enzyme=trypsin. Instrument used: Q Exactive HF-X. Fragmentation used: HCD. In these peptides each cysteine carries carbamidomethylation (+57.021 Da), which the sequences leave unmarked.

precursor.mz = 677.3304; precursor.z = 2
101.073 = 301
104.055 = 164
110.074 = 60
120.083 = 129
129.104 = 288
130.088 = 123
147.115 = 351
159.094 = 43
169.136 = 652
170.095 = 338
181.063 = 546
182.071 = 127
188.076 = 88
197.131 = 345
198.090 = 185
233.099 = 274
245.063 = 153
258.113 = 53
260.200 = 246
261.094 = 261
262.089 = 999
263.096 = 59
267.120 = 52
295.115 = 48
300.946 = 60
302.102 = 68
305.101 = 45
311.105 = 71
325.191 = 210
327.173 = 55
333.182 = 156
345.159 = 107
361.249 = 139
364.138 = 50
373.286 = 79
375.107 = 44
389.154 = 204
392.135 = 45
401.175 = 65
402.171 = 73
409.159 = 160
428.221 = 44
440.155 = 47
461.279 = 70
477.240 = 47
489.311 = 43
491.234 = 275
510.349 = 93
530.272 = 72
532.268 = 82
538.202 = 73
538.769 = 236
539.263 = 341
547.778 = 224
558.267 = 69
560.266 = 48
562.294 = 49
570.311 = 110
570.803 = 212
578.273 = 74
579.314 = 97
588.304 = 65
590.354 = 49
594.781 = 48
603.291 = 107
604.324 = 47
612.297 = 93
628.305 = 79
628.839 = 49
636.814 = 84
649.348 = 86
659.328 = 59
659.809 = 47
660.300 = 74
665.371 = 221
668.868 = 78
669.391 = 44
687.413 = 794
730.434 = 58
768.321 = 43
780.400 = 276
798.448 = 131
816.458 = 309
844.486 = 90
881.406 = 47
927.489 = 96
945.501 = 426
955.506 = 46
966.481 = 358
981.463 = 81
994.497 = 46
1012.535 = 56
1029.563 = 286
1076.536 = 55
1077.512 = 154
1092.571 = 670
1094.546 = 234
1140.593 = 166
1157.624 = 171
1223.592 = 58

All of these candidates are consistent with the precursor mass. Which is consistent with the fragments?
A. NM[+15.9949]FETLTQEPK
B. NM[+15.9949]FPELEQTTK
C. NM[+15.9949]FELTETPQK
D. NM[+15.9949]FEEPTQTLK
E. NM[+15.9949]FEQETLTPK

NM[+15.9949]FEEPTQTLK, labeled D.

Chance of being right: 0.99
Assigned peaks: 101.073 is imm(Q), 104.055 is imm(M), 120.083 is imm(F), 129.104 is y_1-H2O, 130.088 is y_1-NH3, 147.115 is y_1, 198.090 is b_2-CH4SO, 245.063 is b_2-NH3, 260.200 is y_2, 262.089 is b_2, 327.173 is internal-PTQ, 345.159 is b_3-CH4SO, 361.249 is y_3, 392.135 is b_3-NH3, 409.159 is b_3, 428.221 is internal-PTQT, 489.311 is y_4, 538.202 is b_4, 590.354 is y_5, 687.413 is y_6, 798.448 is y_7-H2O, 816.458 is y_7, 927.489 is y_8-H2O, 945.501 is y_8, 1092.571 is y_9